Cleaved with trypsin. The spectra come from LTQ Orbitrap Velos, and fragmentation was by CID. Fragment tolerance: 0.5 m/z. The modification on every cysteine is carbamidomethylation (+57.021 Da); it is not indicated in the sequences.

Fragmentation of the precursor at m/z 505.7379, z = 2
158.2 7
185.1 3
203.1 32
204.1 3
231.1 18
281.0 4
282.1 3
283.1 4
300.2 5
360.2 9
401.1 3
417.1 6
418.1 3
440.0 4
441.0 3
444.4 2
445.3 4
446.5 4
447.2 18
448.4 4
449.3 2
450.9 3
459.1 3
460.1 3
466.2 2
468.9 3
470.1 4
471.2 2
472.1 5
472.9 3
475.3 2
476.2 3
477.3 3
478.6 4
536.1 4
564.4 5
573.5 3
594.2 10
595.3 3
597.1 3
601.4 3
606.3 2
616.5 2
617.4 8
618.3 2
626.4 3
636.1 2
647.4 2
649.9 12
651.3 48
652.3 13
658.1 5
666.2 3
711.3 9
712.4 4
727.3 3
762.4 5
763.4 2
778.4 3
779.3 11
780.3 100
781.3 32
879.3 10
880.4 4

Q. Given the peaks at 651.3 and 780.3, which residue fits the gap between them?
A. For a gap of 129.0, the match is glutamate (E), with residue mass 129.0.

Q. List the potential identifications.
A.
  MVEGFFDR(+10) [99%]

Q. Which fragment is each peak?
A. {"y(6)": 780.3, "y(5)": 651.3, "y(6) isotope": 781.3, "a(2)": 203.1, "b(2)": 231.1, "y(3)": 447.2, "y(5) isotope": 652.3, "y(4)": 594.2, "y(7)": 879.3, "b(3)": 360.2, "b(6)": 711.3, "y(2)": 300.2, "y(6)-H2O": 762.4, "b(5)": 564.4, "y(2)-NH3": 283.1, "y(7) isotope": 880.4, "b(6) isotope": 712.4, "y(3) isotope": 448.4, "y(1)": 185.1, "y(4) isotope": 595.3}

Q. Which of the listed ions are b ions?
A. b2, b3, b5 and b6.